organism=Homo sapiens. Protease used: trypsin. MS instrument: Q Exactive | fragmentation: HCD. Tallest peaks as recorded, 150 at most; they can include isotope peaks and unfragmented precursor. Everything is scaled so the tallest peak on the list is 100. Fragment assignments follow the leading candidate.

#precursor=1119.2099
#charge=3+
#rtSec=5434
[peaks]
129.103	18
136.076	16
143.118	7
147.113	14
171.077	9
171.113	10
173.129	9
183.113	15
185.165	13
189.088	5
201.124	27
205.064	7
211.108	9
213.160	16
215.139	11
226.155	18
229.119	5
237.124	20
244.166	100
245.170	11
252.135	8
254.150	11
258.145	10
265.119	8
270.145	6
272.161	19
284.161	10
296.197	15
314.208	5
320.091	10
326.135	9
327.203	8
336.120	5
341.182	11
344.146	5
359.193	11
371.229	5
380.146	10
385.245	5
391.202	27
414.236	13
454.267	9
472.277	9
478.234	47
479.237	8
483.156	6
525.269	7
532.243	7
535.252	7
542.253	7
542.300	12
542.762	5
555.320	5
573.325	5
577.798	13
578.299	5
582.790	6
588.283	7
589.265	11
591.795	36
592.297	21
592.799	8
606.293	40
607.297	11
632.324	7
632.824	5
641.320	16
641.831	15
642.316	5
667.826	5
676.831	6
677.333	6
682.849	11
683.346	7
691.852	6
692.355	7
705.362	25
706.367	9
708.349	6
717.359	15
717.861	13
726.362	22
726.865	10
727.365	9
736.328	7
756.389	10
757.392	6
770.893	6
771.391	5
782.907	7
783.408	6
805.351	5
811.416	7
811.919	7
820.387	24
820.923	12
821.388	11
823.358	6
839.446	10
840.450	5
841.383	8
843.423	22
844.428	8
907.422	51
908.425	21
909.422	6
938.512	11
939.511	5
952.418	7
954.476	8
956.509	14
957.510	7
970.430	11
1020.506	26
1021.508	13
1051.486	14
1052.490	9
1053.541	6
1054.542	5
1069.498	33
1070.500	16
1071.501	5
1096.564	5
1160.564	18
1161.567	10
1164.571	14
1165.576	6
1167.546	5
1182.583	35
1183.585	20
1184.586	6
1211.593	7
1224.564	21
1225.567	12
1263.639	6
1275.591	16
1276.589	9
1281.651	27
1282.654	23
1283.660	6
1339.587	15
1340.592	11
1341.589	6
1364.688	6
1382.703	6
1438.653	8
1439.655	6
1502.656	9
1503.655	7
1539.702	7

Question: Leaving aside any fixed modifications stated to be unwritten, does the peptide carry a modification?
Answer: Yes. To report: oxidation on M22 and oxidation on M29.

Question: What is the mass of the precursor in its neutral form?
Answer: 3354.608 Da, i.e. (m/z − 1.00728) × 3.

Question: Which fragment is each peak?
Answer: y1 +K (147.113) | y2 +P (244.166) | y3 +M[Oxidation] (391.202) | y4 +S (478.234) | y5 +Q (606.293) | y6 +V (705.362) | y7 +D (820.387) | y8 +S (907.422) | y9 +L (1020.506) | y10 +M[Oxidation] (1167.546) | y11 +G (1224.564) | y12 +D (1339.587) | y13 +Y (1502.656) | b2 +EV (229.119) | b3 +D (344.146) | b7 (736.328) | b8 +S (823.358) | b9 +F (970.430) | b10 +V (1069.498) | b10^2+ (535.252) | b11 +L (1182.583) | b11^2+ (591.795) | b12 +V (1281.651) | b13 +T (1382.703) | b13^2+ (691.852) | y1-H2O (129.103) | y2-H2O (226.155) | y3-CH4SO (327.203) | y4-CH4SO (414.236) | y5-H2O (588.283) | y5-NH3 (589.265) | y7-CH4SO (756.389) | y8-CH4SO (843.423) | y9-CH4SO (956.509) | y11-CH4SO (1160.564) | y12-CH4SO (1275.591) | y13-CH4SO (1438.653) | y14-CH4SO (1539.702) | b2-H2O (211.108) | b3-H2O (326.135) | b8-H2O (805.351) | b9-H2O (952.418) | b10-H2O (1051.486) | b11-H2O (1164.571) | b11-H2O^2+ (582.790) | b12-H2O (1263.639) | b12-H2O^2+ (632.324) | b13-H2O (1364.688) | b13-H2O^2+ (682.849) | b14-H2O^2+ (726.362) | b15-H2O^2+ (782.907) | b16-H2O^2+ (811.416) | a2 (201.124) | LG-CO internal (143.118) | TS-H2O internal (171.077) | LG internal (171.113) | VL-CO internal (185.165) | TS internal (189.088) | GM[Oxidation] internal (205.064) | VL internal (213.160) | LT internal (215.139) | TY-CO internal (237.124) | GLT-H2O internal (254.150) | SLG internal (258.145) | TY internal (265.119) | GLT internal (272.161) | LVT-H2O internal (296.197) | LVT internal (314.208) | DGM[Oxidation] internal (320.091) | YDG internal (336.120) | TSLG internal (359.193) | SLGL internal (371.229) | TYD internal (380.146) | LGLT internal (385.245) | YDGM[Oxidation] internal (483.156) | immonium Y (136.076) | y2 isotope (245.170) | y4 isotope (479.237) | b11^2+ isotope (592.297) | b11^2+ 2nd isotope (592.799) | y5 isotope (607.297) | b12-H2O^2+ isotope (632.824) | b13-H2O^2+ isotope (683.346) | b13^2+ isotope (692.355) | y6 isotope (706.367) | b14-H2O^2+ isotope (726.865) | b14-H2O^2+ 2nd isotope (727.365) | y7-CH4SO isotope (757.392) | b15-H2O^2+ isotope (783.408) | b16-H2O^2+ isotope (811.919) | y7 isotope (821.388) | y8-CH4SO isotope (844.428) | y8 isotope (908.425) | y8 2nd isotope (909.422) | y9-CH4SO isotope (957.510) | y9 isotope (1021.508) | b10-H2O isotope (1052.490) | b10 isotope (1070.500) | b10 2nd isotope (1071.501) | y11-CH4SO isotope (1161.567) | b11-H2O isotope (1165.576) | b11 isotope (1183.585) | b11 2nd isotope (1184.586) | y11 isotope (1225.567) | y12-CH4SO isotope (1276.589) | b12 isotope (1282.654) | b12 2nd isotope (1283.660) | y12 isotope (1340.592) | y12 2nd isotope (1341.589) | y13-CH4SO isotope (1439.655) | y13 isotope (1503.655)

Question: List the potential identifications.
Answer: EVDPTGHSFVLVTSLGLTYDGM[Oxidation]LSDVQSM[Oxidation]PK, high, 99%

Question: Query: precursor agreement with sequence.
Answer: theoretical_mz=1119.2073; error=+2.4 ppm.